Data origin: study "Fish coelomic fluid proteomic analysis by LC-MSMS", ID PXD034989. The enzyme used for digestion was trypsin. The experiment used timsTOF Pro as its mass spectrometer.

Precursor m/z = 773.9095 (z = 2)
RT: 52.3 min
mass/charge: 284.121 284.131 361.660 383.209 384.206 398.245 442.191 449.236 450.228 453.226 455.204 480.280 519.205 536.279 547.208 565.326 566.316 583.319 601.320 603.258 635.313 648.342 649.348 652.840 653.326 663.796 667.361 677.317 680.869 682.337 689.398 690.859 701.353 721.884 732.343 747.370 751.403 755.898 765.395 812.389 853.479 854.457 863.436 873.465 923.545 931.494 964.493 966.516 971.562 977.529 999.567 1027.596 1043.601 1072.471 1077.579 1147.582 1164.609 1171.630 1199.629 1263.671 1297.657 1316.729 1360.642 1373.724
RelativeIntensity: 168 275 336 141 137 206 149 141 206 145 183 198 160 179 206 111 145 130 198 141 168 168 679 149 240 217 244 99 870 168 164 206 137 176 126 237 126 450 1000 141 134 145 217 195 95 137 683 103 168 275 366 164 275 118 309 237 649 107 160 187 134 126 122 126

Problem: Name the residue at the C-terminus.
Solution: Arginine [R].

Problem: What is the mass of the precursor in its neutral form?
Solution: The calculation (m/z − 1.00728) × 2 returns 1545.804 Da.

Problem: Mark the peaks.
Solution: 449.236: y3+; 649.348: y5+; 863.436: y7+; 964.493: y8+; 1077.579: y9+; 1164.609: y10+; 1263.671: y11+; 680.869: y12++; 383.209: b3+; 583.319: b5+; 1147.582: y10-NH3+; 765.395: precursor-NH3++

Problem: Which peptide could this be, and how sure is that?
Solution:
1. WPVSLTVDSLHHR, 99%

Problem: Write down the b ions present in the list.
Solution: b3 and b5.